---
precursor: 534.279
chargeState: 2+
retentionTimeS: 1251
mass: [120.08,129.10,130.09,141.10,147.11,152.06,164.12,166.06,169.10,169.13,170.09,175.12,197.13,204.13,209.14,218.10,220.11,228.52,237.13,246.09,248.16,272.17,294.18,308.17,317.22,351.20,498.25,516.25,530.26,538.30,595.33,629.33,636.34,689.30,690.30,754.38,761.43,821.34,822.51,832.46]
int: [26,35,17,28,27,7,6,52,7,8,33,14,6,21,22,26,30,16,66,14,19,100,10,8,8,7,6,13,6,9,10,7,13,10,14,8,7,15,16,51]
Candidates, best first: {"K[Carbamidomethyl]QSEPFFK": "30%", "[Carbamidomethyl]-KQSEPFFK": "10%"}
Fragment ions under the best match: 120.08 (F immonium), 129.10 (y1-H2O+), 130.09 (y1-NH3+), 147.11 (y1+), 294.18 (y2+), 530.26 (b4+), 538.30 (y4+), 754.38 (y6+)

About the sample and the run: Organism: Homo sapiens. The sample: strain: A549; material: cells. Digestion: trypsin. Spectra from Orbitrap Exploris 480, fragmentation method HCD.